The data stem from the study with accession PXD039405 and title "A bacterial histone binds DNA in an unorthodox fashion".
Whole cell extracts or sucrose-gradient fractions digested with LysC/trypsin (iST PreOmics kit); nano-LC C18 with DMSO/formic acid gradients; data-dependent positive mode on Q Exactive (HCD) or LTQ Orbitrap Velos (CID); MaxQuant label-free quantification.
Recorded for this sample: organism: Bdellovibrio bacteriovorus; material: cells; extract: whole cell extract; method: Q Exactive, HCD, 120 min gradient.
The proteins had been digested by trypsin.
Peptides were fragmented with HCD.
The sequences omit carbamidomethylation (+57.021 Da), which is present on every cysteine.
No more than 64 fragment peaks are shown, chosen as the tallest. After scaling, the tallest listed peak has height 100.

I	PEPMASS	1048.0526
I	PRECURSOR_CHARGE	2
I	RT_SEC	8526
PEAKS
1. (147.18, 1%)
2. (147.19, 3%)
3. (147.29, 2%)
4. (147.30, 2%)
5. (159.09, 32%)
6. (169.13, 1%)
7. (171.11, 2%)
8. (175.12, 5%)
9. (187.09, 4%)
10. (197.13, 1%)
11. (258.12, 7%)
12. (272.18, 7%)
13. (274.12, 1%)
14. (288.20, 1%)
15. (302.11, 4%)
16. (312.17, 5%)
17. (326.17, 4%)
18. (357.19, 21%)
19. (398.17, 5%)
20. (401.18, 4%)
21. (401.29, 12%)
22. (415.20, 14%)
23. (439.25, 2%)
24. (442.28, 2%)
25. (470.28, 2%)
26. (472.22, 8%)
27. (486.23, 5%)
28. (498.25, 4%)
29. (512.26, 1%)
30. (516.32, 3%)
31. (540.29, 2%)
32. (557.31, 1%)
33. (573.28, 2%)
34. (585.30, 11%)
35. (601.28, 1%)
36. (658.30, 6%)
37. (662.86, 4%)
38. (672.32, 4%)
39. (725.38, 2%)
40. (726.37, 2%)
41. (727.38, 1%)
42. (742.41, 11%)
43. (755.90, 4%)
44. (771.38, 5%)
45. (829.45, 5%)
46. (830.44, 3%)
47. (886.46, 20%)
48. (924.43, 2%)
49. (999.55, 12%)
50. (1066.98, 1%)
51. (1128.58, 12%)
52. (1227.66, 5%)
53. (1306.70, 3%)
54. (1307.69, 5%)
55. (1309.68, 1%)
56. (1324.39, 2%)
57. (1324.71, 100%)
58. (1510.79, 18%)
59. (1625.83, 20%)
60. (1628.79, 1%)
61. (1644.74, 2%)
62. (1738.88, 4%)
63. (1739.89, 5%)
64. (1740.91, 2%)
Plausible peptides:
- VAWIDWPVELGSPEDLLR (prob. 0.90)
PTMs: none
Intensity explained: 83%
Order taken from the database: V1-A2, P13-E14
Peak assignments: 1324.71 y12, 159.09 immonium W, 357.19 b3, 886.46 y8, 1625.83 y14, 1510.79 y13, 415.20 int(WID), 1128.58 y10, 999.55 y9, 401.29 y3, 585.30 b5, 742.41 y6, 258.12 int(AW), 1227.66 y11, 486.23 int(AWID), 175.12 y1, 1739.89 y15 13C, 771.38 b6, 1307.69 y12-17, 829.45 y7, 326.17 int(PVE), 755.90 y13(2+), 1738.88 y15, 662.86 y12(2+), 302.11 int(DW), 516.32 y4, 1306.70 y12-18, 470.28 b4, 171.11 b2, 439.25 int(PVEL), 442.28 a4, 725.38 y6-17, 197.13 int(PV), 557.31 a5, 601.28 int(WIDW), 288.20 y2, 274.12 int(DW-28), 169.13 int(PV-28)